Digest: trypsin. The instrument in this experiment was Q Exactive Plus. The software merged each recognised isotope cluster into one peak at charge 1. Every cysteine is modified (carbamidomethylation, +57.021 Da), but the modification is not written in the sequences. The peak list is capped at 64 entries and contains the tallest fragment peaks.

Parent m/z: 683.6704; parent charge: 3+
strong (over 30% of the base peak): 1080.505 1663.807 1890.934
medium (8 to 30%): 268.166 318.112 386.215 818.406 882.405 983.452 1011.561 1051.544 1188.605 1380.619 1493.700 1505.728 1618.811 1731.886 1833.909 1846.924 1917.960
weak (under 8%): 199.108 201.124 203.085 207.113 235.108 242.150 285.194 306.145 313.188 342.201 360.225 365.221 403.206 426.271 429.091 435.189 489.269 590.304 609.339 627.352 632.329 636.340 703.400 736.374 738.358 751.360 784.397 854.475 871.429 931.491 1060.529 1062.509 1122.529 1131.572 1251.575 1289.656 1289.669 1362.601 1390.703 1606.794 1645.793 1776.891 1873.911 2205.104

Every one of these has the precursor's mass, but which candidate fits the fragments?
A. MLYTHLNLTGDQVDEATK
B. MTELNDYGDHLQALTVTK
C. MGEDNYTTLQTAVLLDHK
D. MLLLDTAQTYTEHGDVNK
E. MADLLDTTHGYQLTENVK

The peptide is MADLLDTTHGYQLTENVK (E).

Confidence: near certain, 99%
Identified fragments: 203.085: b2 | 318.112: b3 | 342.201: internal DLL | 360.225: y3 | 489.269: y4 | 703.400: y6 | 1051.544: y9 | 1188.605: y10 | 1289.656: y11 | 1390.703: y12 | 1505.728: y13 | 1618.811: y14 | 1731.886: y15 | 1846.924: y16 | 1917.960: y17